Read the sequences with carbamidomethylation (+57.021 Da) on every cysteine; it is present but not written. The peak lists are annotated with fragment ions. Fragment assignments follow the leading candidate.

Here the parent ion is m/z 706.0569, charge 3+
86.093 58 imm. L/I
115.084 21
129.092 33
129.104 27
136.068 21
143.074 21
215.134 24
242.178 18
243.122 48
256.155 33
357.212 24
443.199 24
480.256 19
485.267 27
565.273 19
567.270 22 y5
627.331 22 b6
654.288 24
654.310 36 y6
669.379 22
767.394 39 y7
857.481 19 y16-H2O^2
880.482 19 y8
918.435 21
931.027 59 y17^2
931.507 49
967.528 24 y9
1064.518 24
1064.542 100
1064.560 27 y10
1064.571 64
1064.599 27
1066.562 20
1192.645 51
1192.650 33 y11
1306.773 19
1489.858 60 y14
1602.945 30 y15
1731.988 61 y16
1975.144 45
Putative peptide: AALEEILALKPSLLSFSADK (prob. 65%) / AALEEILALKPSLISFSADK (prob. 35%)
Observed mass: 2115.149 Da

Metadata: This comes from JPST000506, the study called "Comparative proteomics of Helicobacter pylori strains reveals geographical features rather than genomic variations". The sample: organism: Helicobacter pylori. enzyme=trypsin.